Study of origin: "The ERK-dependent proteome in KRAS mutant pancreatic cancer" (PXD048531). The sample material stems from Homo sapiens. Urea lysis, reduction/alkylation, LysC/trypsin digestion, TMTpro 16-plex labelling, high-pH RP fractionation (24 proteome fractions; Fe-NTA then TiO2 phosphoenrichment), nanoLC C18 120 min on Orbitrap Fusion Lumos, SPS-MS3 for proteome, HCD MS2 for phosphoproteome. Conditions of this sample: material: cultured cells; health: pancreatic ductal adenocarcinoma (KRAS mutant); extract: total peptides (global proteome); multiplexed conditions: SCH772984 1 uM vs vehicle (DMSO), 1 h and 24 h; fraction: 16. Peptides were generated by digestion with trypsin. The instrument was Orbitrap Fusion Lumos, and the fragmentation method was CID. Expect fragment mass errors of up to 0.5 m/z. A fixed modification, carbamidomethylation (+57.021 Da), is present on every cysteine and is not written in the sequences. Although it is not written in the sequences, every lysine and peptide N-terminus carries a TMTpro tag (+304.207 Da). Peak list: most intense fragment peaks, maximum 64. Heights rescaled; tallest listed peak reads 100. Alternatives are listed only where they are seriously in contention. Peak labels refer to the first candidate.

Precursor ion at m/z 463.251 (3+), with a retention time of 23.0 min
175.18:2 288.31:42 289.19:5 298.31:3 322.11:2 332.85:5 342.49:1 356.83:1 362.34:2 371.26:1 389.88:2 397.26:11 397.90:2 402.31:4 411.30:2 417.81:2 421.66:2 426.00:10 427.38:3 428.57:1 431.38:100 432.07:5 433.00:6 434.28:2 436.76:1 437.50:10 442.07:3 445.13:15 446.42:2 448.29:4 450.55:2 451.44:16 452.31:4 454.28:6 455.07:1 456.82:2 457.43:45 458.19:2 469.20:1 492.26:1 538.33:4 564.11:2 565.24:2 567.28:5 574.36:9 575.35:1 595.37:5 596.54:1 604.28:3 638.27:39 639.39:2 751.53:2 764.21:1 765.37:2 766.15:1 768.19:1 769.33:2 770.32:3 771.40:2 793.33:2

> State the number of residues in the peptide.
The peptide has 7 residues.

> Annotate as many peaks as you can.
298.31 y3^2+
397.26 b4^2+
411.30 y5^2+
426.00 b5^2+
434.28 y1-NH3
451.44 y1
457.43 precursor-H2O^3+
538.33 y2
567.28 b2
595.37 y3
596.54 y3 iso1
793.33 b4

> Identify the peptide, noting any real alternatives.
M[Oxidation]DPEGSK (secure, 99%)